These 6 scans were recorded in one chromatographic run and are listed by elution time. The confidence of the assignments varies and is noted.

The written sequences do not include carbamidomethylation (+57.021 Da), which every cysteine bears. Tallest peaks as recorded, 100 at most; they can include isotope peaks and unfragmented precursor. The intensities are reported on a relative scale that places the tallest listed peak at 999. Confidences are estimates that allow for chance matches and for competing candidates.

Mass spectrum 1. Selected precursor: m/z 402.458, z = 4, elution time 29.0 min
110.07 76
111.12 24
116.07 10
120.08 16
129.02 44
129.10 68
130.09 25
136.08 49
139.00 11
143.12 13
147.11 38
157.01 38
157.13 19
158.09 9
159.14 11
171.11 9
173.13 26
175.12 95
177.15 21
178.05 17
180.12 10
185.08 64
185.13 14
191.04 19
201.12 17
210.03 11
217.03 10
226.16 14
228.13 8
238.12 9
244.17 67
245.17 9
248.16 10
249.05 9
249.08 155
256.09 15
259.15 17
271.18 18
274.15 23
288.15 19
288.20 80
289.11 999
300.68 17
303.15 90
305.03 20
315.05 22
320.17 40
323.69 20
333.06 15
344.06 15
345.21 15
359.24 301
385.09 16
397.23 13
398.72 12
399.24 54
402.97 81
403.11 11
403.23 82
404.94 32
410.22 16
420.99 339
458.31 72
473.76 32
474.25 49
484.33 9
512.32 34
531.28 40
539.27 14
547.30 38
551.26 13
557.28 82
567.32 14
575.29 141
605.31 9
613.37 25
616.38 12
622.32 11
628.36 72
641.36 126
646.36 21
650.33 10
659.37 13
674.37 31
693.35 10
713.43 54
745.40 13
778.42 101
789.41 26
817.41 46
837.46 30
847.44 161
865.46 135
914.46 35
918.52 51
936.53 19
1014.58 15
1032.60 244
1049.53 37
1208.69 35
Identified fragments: 147.11 y1; 248.16 y2; 345.21 y3; 693.35 y6; 817.41 b7; 914.46 b8; 539.27 b9^2+; 129.10 y1-H2O; 130.09 y1-NH3; 116.07 y2-NH3^2+; 789.41 a7; 120.08 immonium F; 136.08 immonium Y
Peptide call: RGGNRFEPYANPTK (fairly confident)
Modified residues: none
Calculated mass: 1605.8012 Da
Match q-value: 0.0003
Observed mass: 1605.803 Da

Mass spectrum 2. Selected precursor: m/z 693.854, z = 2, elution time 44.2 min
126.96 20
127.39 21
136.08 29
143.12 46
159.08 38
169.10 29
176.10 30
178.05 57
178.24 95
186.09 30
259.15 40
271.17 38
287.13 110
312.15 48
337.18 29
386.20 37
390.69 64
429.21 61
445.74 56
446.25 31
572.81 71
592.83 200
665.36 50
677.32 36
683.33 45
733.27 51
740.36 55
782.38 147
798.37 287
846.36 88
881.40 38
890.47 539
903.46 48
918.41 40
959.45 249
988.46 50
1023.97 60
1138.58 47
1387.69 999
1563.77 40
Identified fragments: 665.36 y6; 890.47 y8; 445.74 y8^2+; 312.15 b3
Peptide call: [Gln->pyro-Glu]-QVTGQPQNASFVK (fairly confident)
Modified residues: cyclisation to pyroglutamate on the N-terminus
Calculated mass: 1385.6939 Da
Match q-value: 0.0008
Observed mass: 1385.693 Da

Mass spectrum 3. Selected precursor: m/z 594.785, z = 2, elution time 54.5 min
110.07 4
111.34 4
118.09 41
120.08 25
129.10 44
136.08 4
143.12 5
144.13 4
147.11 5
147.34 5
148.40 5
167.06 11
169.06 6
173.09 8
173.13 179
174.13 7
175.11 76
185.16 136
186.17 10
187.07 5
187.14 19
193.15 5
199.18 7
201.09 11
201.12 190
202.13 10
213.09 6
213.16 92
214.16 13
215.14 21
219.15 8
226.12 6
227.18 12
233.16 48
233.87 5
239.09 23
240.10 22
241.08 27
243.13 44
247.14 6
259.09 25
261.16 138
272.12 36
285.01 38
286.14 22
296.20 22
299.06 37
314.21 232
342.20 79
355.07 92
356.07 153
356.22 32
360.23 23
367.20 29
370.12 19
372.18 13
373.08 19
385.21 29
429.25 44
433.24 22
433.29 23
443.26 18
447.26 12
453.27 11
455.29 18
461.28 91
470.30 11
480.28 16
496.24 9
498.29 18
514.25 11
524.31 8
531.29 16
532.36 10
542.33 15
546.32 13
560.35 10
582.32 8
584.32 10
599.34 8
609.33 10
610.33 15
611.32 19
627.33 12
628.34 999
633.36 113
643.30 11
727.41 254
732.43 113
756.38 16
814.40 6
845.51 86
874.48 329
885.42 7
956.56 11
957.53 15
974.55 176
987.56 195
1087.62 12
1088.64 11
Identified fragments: 118.09 y1; 175.11 y2; 201.09 b2; 272.12 b3; 385.21 b4; 498.29 b5; 627.33 b6; 756.38 b7; 885.42 b8; 286.14 y3-H2O; 367.20 b4-H2O; 480.28 b5-H2O; 609.33 b6-H2O; 173.09 a2; 470.30 a5; 599.34 a6
Peptide call: EAALLEEEEGV (fairly confident)
Modified residues: none
Calculated mass: 1187.5558 Da
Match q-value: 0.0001
Observed mass: 1187.555 Da

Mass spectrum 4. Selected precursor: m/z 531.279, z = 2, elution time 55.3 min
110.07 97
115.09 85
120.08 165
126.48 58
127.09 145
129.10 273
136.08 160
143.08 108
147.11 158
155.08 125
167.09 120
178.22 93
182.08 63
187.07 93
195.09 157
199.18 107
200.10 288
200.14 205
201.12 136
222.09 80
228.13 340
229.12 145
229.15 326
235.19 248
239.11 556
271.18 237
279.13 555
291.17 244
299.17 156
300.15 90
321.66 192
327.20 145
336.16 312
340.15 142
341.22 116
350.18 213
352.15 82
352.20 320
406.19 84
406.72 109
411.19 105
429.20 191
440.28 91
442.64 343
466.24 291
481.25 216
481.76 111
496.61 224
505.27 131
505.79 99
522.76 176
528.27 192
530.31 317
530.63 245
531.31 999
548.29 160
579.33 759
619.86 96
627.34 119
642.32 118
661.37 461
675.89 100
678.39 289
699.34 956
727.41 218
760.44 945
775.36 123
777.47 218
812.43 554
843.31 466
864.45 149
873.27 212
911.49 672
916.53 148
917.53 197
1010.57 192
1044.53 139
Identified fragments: 182.08 y1; 279.13 y2; 336.16 y3; 229.12 b2; 429.20 b4; 528.27 b5; 340.15 b3-H2O; 411.19 b4-H2O; 201.12 a2; 522.76 parent-NH3^2+; 136.08 immonium Y
Peptide call: EVEAVVVGPY (fairly confident)
Modified residues: none
Calculated mass: 1060.5441 Da
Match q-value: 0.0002
Observed mass: 1060.543 Da

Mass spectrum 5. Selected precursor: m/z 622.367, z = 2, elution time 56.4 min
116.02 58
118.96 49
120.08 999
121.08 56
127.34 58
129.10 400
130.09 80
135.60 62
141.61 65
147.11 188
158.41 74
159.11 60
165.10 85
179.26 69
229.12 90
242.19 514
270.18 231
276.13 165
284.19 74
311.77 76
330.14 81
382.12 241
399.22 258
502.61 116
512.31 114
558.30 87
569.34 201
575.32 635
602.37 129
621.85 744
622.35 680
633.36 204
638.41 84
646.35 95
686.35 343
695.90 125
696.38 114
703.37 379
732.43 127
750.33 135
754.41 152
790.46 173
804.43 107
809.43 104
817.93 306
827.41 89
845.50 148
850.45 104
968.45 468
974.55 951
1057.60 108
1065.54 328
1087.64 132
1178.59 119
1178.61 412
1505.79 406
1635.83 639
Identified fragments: 147.11 y1; 845.50 y7; 974.55 y8; 1087.64 y9; 270.18 b3; 399.22 b4; 130.09 y1-NH3; 129.10 a2; 242.19 a3
Peptide call: GVIEKLLNETK (leaning); GVIELKLNETK (doubtful)
The order of two neighbouring residues is in doubt.
Observed mass: 1242.719 Da
Likely interfering peptide: LGIQTDDKGHIIVDEFQNTNVK, charge 4, m/z 621.82; its peaks: 284.19 b3; 575.32 y5; 703.37 y6; 1178.61 b11; 1505.79 b14

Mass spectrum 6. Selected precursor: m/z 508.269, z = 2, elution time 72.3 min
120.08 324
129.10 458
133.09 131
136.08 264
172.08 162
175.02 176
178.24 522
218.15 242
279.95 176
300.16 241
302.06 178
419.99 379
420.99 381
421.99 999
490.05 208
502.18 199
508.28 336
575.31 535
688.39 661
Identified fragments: 218.15 y2; 688.39 y6; 129.10 y1-H2O; 300.16 a3
Peptide call: ETPEEVIAK (fairly confident)
Modified residues: none
Calculated mass: 1014.5233 Da
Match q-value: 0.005
Observed mass: 1014.523 Da

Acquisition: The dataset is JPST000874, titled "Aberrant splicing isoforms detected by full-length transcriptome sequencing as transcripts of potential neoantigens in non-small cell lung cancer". The sample derives from Homo sapiens. The digestion used trypsin. Spectrometer: Orbitrap Fusion Lumos.